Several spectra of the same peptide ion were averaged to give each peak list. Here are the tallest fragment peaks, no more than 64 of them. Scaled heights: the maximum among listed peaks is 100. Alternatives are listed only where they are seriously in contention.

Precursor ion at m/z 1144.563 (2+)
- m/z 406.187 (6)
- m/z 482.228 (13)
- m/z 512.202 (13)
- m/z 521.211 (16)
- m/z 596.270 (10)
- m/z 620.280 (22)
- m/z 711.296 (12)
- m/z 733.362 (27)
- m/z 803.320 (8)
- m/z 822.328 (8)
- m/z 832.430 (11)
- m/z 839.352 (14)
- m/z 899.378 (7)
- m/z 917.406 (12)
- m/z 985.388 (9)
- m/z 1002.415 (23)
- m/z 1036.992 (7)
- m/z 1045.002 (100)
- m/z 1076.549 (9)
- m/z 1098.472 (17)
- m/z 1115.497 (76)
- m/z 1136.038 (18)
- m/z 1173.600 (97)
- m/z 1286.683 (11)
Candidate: AQPNANDQYLPPFVIVDDSGK
Match confidence: 99%
Theoretical neutral mass: 2287.1121 Da; Backbone bonds with an ion: 13 of 20; Stretches of unproven order: A1-Q2, P3-A5, P12-F13, D18-K21
Explained peaks:
y4+ 406.187
y5+ 521.211
y6+ 620.280
y7+ 733.362
y8+ 832.430
y10+ 1076.549
y11+ 1173.600
y12+ 1286.683
y19++ 1045.002
b5+ 482.228
b6+ 596.270
b7+ 711.296
b8+ 839.352
b9+ 1002.415
b10+ 1115.497
b8-NH3+ 822.328
b9-NH3+ 985.388
b10-NH3+ 1098.472
parent-NH3++ 1136.038
internal-PNAND 512.202

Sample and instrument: The sample was obtained from Zea mays. Ions fragmented via CID.